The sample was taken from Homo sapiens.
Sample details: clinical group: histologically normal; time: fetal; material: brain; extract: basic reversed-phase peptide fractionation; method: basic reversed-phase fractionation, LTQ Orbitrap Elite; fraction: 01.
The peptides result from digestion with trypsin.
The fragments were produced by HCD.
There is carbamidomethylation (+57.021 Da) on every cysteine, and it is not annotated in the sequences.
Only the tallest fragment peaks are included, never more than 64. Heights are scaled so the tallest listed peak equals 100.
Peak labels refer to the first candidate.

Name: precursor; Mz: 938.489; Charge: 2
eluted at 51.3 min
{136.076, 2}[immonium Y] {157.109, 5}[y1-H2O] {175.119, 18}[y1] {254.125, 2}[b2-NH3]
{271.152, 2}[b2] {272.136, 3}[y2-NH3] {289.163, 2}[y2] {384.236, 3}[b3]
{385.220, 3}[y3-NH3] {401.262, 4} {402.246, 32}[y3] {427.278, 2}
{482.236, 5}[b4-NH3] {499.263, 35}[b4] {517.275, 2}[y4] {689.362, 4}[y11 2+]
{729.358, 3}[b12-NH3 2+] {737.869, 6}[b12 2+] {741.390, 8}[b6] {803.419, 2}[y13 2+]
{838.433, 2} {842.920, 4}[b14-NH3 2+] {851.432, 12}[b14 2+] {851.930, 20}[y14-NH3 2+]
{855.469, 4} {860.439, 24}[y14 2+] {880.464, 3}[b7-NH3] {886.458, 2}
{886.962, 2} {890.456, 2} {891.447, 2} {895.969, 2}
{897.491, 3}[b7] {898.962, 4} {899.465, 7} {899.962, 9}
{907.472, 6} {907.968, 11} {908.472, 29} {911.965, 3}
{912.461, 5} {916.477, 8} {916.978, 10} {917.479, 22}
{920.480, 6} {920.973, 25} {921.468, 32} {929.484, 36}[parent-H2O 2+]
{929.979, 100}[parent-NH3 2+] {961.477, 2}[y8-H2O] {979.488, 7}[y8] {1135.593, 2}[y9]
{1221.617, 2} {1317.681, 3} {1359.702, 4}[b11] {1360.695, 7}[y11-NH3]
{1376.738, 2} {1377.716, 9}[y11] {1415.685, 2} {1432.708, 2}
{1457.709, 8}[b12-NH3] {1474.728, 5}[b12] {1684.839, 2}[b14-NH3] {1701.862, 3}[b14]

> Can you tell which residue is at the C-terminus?
Arginine, i.e. R.

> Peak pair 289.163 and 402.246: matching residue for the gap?
Between the peaks lies a gap of 113.083, matching leucine or isoleucine (L/I), for which the residue mass is 113.084.

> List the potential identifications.
RNLDIERPTYTN[+0.9840]LNR
Confidence: 99%
Close rivals: none in contention

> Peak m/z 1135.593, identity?
At m/z 1135.593: y9, corresponding to the last 9 residues (RPTYTNLNR), charge 1+.

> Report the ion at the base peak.
What appears at m/z 929.979 is parent-NH3 2+, namely the whole peptide after loss of ammonia.